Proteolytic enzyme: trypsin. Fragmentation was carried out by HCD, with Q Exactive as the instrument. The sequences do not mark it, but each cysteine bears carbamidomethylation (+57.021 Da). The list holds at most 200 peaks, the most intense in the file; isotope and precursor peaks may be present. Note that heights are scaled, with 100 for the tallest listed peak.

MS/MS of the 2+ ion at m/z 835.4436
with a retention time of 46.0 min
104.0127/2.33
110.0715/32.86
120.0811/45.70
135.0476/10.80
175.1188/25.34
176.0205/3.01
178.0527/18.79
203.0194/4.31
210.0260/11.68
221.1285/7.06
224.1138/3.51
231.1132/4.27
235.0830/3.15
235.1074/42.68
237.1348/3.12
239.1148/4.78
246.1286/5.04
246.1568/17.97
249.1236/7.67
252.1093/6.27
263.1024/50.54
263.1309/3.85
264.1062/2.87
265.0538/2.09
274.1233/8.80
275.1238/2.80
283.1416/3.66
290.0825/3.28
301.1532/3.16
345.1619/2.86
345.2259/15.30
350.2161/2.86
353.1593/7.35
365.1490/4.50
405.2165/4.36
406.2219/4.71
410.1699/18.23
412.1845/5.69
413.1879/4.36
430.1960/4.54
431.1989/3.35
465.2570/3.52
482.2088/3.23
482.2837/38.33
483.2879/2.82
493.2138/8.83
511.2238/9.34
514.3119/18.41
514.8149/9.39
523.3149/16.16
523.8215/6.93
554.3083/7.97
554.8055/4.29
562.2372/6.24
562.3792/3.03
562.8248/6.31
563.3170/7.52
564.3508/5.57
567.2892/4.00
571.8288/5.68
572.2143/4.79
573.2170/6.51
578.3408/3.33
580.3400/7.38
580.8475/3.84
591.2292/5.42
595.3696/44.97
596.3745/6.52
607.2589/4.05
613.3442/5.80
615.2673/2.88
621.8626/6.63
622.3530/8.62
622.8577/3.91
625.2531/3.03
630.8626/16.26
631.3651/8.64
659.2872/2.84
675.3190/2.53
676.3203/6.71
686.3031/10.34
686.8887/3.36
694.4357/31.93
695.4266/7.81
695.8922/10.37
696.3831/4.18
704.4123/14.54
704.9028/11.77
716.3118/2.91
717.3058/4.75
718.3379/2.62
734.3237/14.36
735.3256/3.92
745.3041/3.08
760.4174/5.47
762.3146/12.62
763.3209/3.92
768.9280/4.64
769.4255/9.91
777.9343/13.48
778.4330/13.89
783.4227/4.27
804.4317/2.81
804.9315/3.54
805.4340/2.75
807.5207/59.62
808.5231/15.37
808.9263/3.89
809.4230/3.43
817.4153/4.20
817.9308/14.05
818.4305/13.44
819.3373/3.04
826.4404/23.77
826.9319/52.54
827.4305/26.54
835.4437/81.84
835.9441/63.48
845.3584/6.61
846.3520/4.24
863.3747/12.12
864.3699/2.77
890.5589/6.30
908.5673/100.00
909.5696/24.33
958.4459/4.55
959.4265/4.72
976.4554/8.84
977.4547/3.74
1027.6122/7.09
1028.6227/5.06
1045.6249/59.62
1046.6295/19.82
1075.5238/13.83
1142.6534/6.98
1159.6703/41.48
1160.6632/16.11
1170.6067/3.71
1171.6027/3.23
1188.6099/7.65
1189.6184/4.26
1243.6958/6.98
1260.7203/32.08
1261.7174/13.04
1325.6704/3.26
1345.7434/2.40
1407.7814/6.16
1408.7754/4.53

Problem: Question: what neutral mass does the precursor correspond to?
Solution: Neutral mass: 1668.873 Da; formula: (m/z − 1.00728) × 2.

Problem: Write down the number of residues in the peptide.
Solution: The peptide has 14 residues.

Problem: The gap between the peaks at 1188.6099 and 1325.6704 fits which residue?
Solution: The peaks are 137.0605 apart, matching histidine (H) with residue mass 137.0589.

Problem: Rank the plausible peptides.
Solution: DFFTNHTLVLHVAR - very high

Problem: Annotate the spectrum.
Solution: [(110.0715, "immonium H"), (120.0811, "immonium F"), (175.1188, "y1"), (221.1285, "internal FT-CO"), (224.1138, "internal NH-CO"), (231.1132, "internal FT-H2O"), (235.1074, "a2"), (237.1348, "internal HV"), (239.1148, "internal HT"), (246.1568, "y2"), (249.1236, "internal FT"), (252.1093, "internal NH"), (263.1024, "b2"), (264.1062, "b2 iso1"), (345.2259, "y3"), (350.2161, "internal VLH"), (353.1593, "internal TNH"), (410.1699, "b3"), (465.2570, "y4-NH3"), (482.2837, "y4"), (483.2879, "y4 iso1"), (493.2138, "b4-H2O"), (511.2238, "b4"), (514.3119, "y9-H2O(2+)"), (514.8149, "y9-H2O(2+) iso1"), (523.3149, "y9(2+)"), (523.8215, "y9(2+) iso1"), (571.8288, "y10-NH3(2+)"), (578.3408, "y5-NH3"), (580.3400, "y10(2+)"), (595.3696, "y5"), (596.3745, "y5 iso1"), (607.2589, "b5-H2O"), (621.8626, "y11-H2O(2+)"), (622.3530, "y11-NH3(2+)"), (622.8577, "y11-NH3(2+) iso1"), (625.2531, "b5"), (630.8626, "y11(2+)"), (631.3651, "y11(2+) iso1"), (694.4357, "y6"), (695.8922, "y12-NH3(2+)"), (734.3237, "a6"), (735.3256, "a6 iso1"), (745.3041, "b6-NH3"), (762.3146, "b6"), (763.3209, "b6 iso1"), (768.9280, "y13-H2O(2+)"), (769.4255, "y13-NH3(2+)"), (777.9343, "y13(2+)"), (778.4330, "y13(2+) iso1"), (807.5207, "y7"), (808.5231, "y7 iso1"), (826.4404, "precursor-H2O(2+)"), (826.9319, "precursor-NH3(2+)"), (827.4305, "precursor-NH3(2+) iso1"), (835.4437, "precursor(2+)"), (835.9441, "precursor(2+) iso1"), (845.3584, "b7-H2O"), (863.3747, "b7"), (890.5589, "y8-H2O"), (908.5673, "y8"), (909.5696, "y8 iso1"), (958.4459, "b8-H2O"), (959.4265, "b8-NH3"), (976.4554, "b8"), (977.4547, "b8 iso1"), (1027.6122, "y9-H2O"), (1028.6227, "y9-H2O iso1"), (1045.6249, "y9"), (1046.6295, "y9 iso1"), (1075.5238, "b9"), (1142.6534, "y10-NH3"), (1159.6703, "y10"), (1170.6067, "b10-H2O"), (1171.6027, "b10-H2O iso1"), (1188.6099, "b10"), (1189.6184, "b10 iso1"), (1243.6958, "y11-NH3"), (1260.7203, "y11"), (1261.7174, "y11 iso1"), (1325.6704, "b11"), (1407.7814, "y12"), (1408.7754, "y12 iso1")]

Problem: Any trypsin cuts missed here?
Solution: No missed sites.